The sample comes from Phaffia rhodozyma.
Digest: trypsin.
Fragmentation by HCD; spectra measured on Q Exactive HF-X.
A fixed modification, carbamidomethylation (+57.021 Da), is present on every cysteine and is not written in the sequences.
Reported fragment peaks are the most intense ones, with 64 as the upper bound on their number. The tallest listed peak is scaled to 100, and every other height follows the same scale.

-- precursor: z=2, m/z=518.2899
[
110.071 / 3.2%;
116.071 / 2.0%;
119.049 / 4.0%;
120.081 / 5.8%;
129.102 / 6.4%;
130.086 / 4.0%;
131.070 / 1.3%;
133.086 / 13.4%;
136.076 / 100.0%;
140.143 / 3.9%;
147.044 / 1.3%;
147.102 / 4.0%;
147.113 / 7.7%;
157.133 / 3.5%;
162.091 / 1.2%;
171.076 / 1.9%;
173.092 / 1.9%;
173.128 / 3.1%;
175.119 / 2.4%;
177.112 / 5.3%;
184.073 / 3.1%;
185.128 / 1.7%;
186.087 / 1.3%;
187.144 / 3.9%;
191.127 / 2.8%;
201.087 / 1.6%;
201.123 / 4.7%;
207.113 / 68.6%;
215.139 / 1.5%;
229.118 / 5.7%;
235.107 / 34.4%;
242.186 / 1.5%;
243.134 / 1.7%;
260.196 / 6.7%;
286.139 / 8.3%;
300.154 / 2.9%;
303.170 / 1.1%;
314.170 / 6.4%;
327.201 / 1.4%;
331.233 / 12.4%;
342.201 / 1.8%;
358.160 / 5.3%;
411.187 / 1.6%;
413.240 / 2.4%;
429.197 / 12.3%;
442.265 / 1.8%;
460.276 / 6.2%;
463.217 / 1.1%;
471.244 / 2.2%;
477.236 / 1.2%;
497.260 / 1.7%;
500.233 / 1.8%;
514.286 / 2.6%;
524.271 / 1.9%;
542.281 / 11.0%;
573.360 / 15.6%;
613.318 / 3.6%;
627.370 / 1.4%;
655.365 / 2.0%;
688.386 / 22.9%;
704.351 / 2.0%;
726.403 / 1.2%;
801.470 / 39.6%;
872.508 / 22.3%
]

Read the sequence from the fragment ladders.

The neutral mass of the precursor (m/z 518.2899, 2+) is 1034.565 Da.

y series, read from the C-terminus, beginning at water plus a proton (19.018):
y1 147.113: +128.095 = K
y2 260.196: +113.083 = L/I
y3 331.233: +71.037 = A
y4 460.276: +129.043 = E
y5 573.360: +113.084 = L/I
y6 688.386: +115.026 = D
y7 801.470: +113.084 = L/I
y8 872.508: +71.038 = A
Last y -> MH+ (whole peptide): 163.06 = Y

b ladder (N-terminus first), start = proton (1.007):
b2 235.107: +234.100 = a gap (could be A + Y, or F + S, or H + P, in either order)
b4 463.217: +228.110 = a gap (could be D + L/I, or E + V, or M + P, in either order)

So the match is YALDLEALK, and its mass works out to 1034.565 Da. The masses do not tell L from I, so that choice is not read from the ladders.

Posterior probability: 99%
Marked peaks: 129.102 is y1-H2O | 130.086 is y1-NH3 | 136.076 is Y immonium | 147.113 is y1 | 157.133 is internal-AL-CO | 173.092 is internal-EA-CO | 185.128 is internal-AL | 201.087 is internal-EA | 201.123 is internal-LD-CO | 207.113 is a2 | 215.139 is internal-LE-CO | 229.118 is internal-LD | 235.107 is b2 | 242.186 is y2-H2O | 243.134 is internal-LE | 260.196 is y2 | 300.154 is internal-ALD | 314.170 is internal-LEA | 331.233 is y3 | 342.201 is internal-LDL | 358.160 is internal-DLE | 413.240 is internal-ALDL | 429.197 is internal-DLEA | 442.265 is y4-H2O | 460.276 is y4 | 463.217 is b4 | 471.244 is internal-LDLE | 573.360 is y5 | 688.386 is y6 | 801.470 is y7 | 872.508 is y8